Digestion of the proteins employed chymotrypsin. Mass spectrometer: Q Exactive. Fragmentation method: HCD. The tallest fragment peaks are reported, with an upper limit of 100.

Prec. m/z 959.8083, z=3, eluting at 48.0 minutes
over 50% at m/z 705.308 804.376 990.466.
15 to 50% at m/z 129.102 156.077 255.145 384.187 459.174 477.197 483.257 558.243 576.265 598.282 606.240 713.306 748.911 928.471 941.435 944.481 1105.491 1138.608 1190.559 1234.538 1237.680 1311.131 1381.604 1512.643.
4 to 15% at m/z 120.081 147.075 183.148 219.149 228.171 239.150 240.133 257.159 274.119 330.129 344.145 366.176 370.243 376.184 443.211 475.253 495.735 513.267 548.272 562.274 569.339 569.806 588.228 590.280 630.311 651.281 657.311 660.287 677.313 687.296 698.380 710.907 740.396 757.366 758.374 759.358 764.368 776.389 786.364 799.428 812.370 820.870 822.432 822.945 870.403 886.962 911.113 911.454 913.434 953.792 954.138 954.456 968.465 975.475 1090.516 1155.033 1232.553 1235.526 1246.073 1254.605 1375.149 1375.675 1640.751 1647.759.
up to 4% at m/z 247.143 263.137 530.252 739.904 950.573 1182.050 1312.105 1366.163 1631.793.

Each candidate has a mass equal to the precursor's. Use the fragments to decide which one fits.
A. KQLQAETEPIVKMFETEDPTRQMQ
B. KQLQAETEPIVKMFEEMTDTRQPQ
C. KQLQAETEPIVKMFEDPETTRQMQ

C
The matched b and y ions number 30 for A, 29 for B and 33 for C.

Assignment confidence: 0.99
Fragment matches:
- 147.075: y1
- 562.274: y4
- 764.368: y6
- 990.466: y8
- 495.735: y8^2
- 1105.491: y9
- 1234.538: y10
- 1381.604: y11
- 1512.643: y12
- 1640.751: y13
- 820.870: y13^2
- 870.403: y14^2
- 975.475: y16^2
- 1090.516: y18^2
- 1155.033: y19^2
- 1190.559: y20^2
- 1311.131: y22^2
- 1375.149: y23^2
- 257.159: b2
- 370.243: b3
- 569.339: b5
- 698.380: b6
- 799.428: b7
- 928.471: b8
- 513.267: b9^2
- 1138.608: b10
- 569.806: b10^2
- 1237.680: b11
- 748.911: b13^2
- 822.432: b14^2
- 886.962: b15^2
- 944.481: b16^2
- 1366.163: b23^2
- 1182.050: y20-NH3^2
- 1246.073: y21-NH3^2
- 239.150: b2-H2O
- 240.133: b2-NH3
- 120.081: b2-H2O^2
- 911.454: b8-NH3
- 739.904: b13-H2O^2
- 740.396: b13-NH3^2
- 953.792: prec-H2O^3
- 954.138: prec-NH3^3
- 228.171: internal VK